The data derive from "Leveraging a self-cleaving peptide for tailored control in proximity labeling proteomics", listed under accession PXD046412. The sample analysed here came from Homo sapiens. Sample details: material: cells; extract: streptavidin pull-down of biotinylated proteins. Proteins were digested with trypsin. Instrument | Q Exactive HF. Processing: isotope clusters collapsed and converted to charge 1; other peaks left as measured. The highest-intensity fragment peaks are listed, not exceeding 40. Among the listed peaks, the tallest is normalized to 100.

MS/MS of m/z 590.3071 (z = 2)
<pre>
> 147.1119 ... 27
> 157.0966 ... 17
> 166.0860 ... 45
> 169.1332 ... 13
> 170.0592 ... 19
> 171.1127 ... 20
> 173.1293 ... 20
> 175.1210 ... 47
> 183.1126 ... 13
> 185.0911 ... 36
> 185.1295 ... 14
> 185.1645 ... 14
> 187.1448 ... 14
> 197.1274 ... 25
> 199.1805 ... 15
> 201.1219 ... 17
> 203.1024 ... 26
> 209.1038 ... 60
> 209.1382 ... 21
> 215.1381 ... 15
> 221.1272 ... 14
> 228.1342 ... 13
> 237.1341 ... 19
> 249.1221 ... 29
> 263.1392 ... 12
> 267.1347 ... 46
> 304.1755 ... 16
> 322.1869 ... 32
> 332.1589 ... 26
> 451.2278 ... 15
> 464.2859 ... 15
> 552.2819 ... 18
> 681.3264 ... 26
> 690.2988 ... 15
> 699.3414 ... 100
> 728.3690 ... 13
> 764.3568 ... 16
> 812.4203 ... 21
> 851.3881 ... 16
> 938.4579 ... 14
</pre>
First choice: HAIFTEITTF, 99%
PTMs: none
Share of listed intensity explained: 55%
Cleavages seen: 6 of 9
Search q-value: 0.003
Organism: Homo sapiens
Observed mass: 1178.600 Da
Termini: one end was not made by the enzyme
Stretches of unproven order: H1-A2, F4-E6
Assigned peaks:
mz,ion
699.3414,b6
209.1038,b2
267.1347,y2
166.0860,y1
185.0911,internal TT-H2O
322.1869,b3
249.1221,y2-H2O
203.1024,internal TT
681.3264,b6-H2O
197.1274,internal IT-H2O
812.4203,b7
552.2819,b5-H2O
304.1755,b3-H2O
215.1381,internal IT
185.1295,internal AI
187.1448,internal IT-CO